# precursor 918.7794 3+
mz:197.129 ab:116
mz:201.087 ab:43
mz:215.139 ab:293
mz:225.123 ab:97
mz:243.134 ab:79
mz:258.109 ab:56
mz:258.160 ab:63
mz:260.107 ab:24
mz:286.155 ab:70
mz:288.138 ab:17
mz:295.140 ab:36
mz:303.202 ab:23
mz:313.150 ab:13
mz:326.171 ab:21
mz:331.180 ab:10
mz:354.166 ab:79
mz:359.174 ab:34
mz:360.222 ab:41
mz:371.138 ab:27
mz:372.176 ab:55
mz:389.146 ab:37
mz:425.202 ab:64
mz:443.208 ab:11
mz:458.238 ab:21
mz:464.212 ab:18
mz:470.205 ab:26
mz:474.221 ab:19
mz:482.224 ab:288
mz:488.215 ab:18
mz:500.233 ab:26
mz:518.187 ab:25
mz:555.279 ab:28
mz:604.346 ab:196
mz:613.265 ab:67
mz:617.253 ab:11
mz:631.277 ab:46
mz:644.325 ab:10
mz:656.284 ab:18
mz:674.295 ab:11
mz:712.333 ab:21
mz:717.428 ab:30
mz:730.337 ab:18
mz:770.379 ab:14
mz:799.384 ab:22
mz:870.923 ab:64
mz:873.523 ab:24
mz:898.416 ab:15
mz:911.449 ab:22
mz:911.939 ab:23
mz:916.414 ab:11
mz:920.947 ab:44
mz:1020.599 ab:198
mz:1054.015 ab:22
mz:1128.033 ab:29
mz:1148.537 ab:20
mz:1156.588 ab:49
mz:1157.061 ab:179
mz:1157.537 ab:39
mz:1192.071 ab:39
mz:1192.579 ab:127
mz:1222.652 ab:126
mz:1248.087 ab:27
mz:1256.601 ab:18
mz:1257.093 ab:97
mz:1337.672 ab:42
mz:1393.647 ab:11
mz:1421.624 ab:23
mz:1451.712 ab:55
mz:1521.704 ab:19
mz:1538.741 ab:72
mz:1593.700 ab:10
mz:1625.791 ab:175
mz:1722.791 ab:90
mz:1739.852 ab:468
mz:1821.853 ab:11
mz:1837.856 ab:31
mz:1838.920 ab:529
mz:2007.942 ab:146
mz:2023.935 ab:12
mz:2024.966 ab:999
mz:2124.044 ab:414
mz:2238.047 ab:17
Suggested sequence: EIEAGMVWVNSSNDSDFRIPFGGVK (confidence 0.99)
Molecular formula: C122H184N32O39S
Mass error: +1.6 ppm
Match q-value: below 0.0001
Source protein: aldehyde dehydrogenase (NAD(+)) (SMACR_06449, A0A8S8ZH80)
Taxon: Sordaria macrospora
Measured neutral mass: 2753.316 Da
Order not shown by the fragments: E1-I2, S15-D16, P20-F21, G23-K25
Matched peaks: EA internal at 201.087; a2 at 215.139; b2-H2O at 225.123; b2 at 243.134; EAG internal at 258.109; VW-CO internal at 258.160; AGM internal at 260.107; VW internal at 286.155; GMV internal at 288.138; y3 at 303.202; b3-H2O at 354.166; AGMV internal at 359.174; y4 at 360.222; b3 at 372.176; EAGM internal at 389.146; b4-H2O at 425.202; b4 at 443.208; PFGGV internal at 458.238; b5-H2O at 482.224; b5 at 500.233; y6 at 604.346; b6-H2O at 613.265; b6 at 631.277; b7-H2O at 712.333; y7 at 717.428; b7 at 730.337; y8 at 873.523; b8-H2O at 898.416; y17-NH3 2+ at 911.449; b8 at 916.414; y9 at 1020.599; y19-NH3 2+ at 1054.015; y20 2+ at 1128.033; y22 2+ at 1192.071; y11 at 1222.652; y23-NH3 2+ at 1248.087; y23 2+ at 1256.601; y12 at 1337.672; y13 at 1451.712; y14-NH3 at 1521.704; y14 at 1538.741; y15 at 1625.791; y16-NH3 at 1722.791; y16 at 1739.852; y17-NH3 at 1821.853; y17 at 1838.920; y18-NH3 at 2007.942; y18 at 2024.966; y19 at 2124.044; y20-NH3 at 2238.047

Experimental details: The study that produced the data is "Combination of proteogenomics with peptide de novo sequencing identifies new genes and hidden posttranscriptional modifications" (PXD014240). The material is from Sordaria macrospora. The digest was prepared with trypsin.